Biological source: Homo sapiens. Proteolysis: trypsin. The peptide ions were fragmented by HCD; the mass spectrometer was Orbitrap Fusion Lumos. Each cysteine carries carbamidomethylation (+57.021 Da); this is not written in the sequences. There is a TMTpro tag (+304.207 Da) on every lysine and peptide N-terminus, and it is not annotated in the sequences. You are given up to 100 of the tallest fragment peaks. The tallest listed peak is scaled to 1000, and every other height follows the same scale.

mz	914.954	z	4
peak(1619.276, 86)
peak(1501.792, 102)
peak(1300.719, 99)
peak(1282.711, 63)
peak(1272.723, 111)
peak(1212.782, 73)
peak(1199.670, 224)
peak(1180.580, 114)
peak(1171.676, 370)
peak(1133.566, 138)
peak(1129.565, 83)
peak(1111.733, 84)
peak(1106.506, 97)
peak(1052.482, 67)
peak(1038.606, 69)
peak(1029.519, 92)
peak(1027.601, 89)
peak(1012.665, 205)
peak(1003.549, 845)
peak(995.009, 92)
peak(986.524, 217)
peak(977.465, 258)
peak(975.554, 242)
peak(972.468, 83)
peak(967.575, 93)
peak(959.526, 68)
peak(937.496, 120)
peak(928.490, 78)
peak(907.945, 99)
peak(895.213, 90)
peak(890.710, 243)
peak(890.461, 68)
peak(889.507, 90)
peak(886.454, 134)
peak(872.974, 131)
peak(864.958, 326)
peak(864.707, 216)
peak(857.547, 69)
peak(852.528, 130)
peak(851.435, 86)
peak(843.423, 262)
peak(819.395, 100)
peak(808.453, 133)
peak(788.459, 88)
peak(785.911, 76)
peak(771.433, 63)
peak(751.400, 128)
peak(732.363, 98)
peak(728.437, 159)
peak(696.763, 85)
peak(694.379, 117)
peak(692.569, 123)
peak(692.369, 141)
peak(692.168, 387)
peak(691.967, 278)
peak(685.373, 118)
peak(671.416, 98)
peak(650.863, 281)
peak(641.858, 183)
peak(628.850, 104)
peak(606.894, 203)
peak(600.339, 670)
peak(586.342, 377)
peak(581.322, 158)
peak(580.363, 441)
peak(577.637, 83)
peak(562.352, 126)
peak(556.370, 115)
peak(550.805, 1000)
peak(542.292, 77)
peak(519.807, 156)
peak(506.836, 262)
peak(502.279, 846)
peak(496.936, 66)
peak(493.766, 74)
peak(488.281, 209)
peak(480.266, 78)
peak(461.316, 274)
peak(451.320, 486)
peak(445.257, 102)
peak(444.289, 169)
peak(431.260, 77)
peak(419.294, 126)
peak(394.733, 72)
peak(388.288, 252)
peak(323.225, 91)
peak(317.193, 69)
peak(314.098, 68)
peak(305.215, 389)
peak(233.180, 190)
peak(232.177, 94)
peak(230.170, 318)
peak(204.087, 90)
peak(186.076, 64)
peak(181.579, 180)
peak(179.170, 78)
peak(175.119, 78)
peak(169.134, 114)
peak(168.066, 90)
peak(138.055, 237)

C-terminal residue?
Lysine, symbol K.

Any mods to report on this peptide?
Yes. To report: phosphorylation on S12.

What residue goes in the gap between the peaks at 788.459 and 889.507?
Here the gap is 101.048, a match for threonine (T) with its residue mass of 101.048.

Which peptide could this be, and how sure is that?
RPTETNPVTSNS[Phospho]DEECNETVKEK
ID confidence: confident, 98%

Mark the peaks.
451.320 y1, 580.363 y2, 1012.665 y3, 506.836 y3(2+), 1111.733 y4, 556.370 y4(2+), 1212.782 y5, 606.894 y5(2+), 671.416 y6(2+), 728.437 y7(2+), 808.453 y8(2+), 872.974 y9(2+), 937.496 y10(2+), 995.009 y11(2+), 461.316 b1, 788.459 b4, 394.733 b4(2+), 889.507 b5, 445.257 b5(2+), 1003.549 b6, 502.279 b6(2+), 550.805 b7(2+), 1199.670 b8, 600.339 b8(2+), 1300.719 b9, 650.863 b9(2+), 694.379 b10(2+), 1501.792 b11, 751.400 b11(2+), 562.352 y2-H2O, 928.490 y10-H2O(2+), 1029.519 y12-H3PO4(2+), 1180.580 y15-H3PO4(2+), 771.433 b4-NH3, 986.524 b6-NH3, 493.766 b6-NH3(2+), 542.292 b7-NH3(2+), 1282.711 b9-H2O, 641.858 b9-H2O(2+), 685.373 b10-H2O(2+), 785.911 b12-H3PO4(2+), 843.423 b13-H3PO4(2+), 907.945 b14-H3PO4(2+), 972.468 b15-H3PO4(2+), 1052.482 b16-H3PO4(2+), 975.554 a6, 1171.676 a8, 1272.723 a9, 890.461 prec-H3PO4(4+), 305.215 cleaved tag, 890.710 prec-H3PO4(4+) 13C